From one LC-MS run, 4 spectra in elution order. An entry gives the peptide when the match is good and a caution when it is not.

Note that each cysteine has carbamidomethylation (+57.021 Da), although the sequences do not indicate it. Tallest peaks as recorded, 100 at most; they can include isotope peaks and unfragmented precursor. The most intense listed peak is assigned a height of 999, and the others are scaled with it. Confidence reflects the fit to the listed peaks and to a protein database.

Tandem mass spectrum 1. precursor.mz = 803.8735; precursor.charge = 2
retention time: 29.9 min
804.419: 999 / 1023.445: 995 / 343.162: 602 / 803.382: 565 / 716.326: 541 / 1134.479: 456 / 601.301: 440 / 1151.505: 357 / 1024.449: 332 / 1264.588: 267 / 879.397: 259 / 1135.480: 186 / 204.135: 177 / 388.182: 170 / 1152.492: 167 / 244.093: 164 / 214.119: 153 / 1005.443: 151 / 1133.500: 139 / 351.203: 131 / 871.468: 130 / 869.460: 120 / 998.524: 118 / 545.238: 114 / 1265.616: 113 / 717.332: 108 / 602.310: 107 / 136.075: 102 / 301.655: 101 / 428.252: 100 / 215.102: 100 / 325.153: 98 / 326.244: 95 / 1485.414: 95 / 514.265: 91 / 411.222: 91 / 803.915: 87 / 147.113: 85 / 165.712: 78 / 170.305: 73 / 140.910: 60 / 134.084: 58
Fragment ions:
  147.11 y1 +K
  204.14 y2 +G
  351.20 y3 +F
  514.27 y4 +Y
  601.30 y5 +S
  716.33 y6 +N[+0.9840]
  879.40 y7 +Y
  1023.45 y9 +GS
  1151.51 y10 +Q
  1264.59 y11 +L
  215.10 b2 +VN[+0.9840]
  343.16 b3 +Q
  1005.44 y9-H2O
  1133.50 y10-H2O
  1134.48 y10-NH3
  325.15 b3-H2O
  244.09 int N[+0.9840]Q
  136.08 Y immonium
  717.33 y6 isotope
  1024.45 y9 isotope
  1135.48 y10-NH3 isotope
Proposed peptide: VN[+0.9840]QLQGSYN[+0.9840]SYFGK [tentative]; VNQ[+0.9840]LQGSYN[+0.9840]SYFGK [tentative]
Taxon: Ferrimicrobium acidiphilum
Observed mass: 1605.732 Da

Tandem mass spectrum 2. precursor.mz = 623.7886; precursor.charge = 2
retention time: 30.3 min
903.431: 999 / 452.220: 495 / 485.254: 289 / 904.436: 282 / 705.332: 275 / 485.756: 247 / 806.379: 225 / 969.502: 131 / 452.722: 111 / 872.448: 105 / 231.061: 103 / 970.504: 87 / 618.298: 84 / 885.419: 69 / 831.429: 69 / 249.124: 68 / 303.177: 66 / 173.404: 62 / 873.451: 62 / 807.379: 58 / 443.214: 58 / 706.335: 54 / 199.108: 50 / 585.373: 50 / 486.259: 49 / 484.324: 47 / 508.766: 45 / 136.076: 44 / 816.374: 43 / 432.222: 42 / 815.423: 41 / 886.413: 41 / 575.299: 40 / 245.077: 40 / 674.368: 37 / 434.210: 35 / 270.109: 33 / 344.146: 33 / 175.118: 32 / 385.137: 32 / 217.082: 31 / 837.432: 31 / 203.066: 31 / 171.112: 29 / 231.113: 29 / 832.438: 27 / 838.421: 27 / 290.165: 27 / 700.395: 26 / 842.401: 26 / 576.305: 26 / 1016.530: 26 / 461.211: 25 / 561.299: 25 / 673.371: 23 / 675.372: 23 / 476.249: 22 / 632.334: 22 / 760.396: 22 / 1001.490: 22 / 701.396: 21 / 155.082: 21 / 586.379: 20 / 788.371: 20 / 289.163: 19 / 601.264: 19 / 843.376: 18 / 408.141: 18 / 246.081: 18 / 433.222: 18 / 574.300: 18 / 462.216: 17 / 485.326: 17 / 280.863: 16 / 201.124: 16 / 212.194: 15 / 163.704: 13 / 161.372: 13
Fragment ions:
  175.12 y1 +R
  303.18 y2 +Q
  432.22 y3 +Q[+0.9840]
  618.30 y4 +W
  705.33 y5 +S
  806.38 y6 +T
  903.43 y7 +P
  452.22 y7++
  508.77 y8++ +L
  231.06 b2 +DD
  344.15 b3 +L
  788.37 y6-H2O
  885.42 y7-H2O
  443.21 y7-H2O++
  203.07 a2
  171.11 int PT-CO
  199.11 int PT
  601.26 int PTSWQ[+0.9840]
  433.22 y3 isotope
  452.72 y7++ isotope
  706.34 y5 isotope
  807.38 y6 isotope
  904.44 y7 isotope
Proposed peptide: DDLPTSWQ[+0.9840]QR [good]
Mods: deamidation on Q8
Explained intensity: 57%
Backbone bonds with an ion: 8 of 9
Taxon: Ferrimicrobium acidiphilum
Observed mass: 1245.563 Da
Stretches of unproven order: none

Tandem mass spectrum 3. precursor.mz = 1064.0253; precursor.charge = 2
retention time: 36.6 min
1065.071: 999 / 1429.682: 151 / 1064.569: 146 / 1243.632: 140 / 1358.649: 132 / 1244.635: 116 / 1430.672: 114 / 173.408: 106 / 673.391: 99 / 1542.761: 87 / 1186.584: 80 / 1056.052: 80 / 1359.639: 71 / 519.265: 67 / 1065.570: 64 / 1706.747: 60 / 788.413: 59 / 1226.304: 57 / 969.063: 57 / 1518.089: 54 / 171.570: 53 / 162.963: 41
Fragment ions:
  673.39 y7
  788.41 y8 +N[+0.9840]
  1186.58 y12
  1243.63 y13 +G
  1358.65 y14 +D
  1429.68 y15 +A
  1542.76 y16 +L
  1244.64 y13 isotope
Proposed peptide: VEAGDLLADGPATQ[+0.9840]N[+0.9840]GELGLGK [good]
Mods: deamidation on Q14 and deamidation on N15
Explained intensity: 30%
Backbone bonds with an ion: 7 of 21
Taxon: Ferrimicrobium acidiphilum
Observed mass: 2126.036 Da
Stretches of unproven order: V1-L6, P11-Q14, G16-K22

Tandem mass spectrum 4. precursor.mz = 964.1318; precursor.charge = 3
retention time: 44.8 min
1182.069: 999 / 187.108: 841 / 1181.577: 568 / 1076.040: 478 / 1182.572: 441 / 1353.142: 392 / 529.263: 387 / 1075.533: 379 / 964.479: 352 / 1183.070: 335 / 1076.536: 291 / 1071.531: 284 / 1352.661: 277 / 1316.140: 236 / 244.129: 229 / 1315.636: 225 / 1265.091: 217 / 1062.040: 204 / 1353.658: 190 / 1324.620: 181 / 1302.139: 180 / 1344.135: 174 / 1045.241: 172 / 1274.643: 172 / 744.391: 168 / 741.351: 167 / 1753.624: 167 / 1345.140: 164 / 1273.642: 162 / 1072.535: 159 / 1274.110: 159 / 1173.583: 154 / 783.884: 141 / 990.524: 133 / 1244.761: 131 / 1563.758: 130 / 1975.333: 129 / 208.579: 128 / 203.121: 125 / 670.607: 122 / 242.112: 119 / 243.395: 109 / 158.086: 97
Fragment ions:
  187.11 y2 +PA
  244.13 y3 +G
  529.26 y6 +PST
  741.35 y8 +PD
  1324.62 y14
  1071.53 b9
  1075.53 b20++
  1181.58 b22++ +PD
  1352.66 b26++
  1265.09 b24-NH3++
  1315.64 b25-NH3++
  1344.14 b26-NH3++
  203.12 a2
  1072.54 b9 isotope
  1076.04 b20++ isotope
  1076.54 b20++ 2nd isotope
  1182.07 b22++ isotope
  1182.57 b22++ 2nd isotope
  1183.07 b22++ 3rd isotope
  1316.14 b25-NH3++ isotope
Proposed peptide: MVQDFSLLHPLIDGHGNFGAPDPSTGPA [tentative]
Observed mass: 2889.374 Da

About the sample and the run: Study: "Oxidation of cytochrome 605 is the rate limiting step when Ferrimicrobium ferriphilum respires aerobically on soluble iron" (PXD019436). Sample source (organism): Ferrimicrobium acidiphilum DSM 19497. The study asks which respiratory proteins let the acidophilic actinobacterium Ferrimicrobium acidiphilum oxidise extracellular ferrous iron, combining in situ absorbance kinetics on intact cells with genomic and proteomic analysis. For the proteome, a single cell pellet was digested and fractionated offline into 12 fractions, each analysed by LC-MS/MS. Recorded for this sample: strain: DSM 19497; material: cells. The proteins were cleaved with trypsin. Mass spectrometer: Orbitrap Fusion. Fragmentation method: HCD.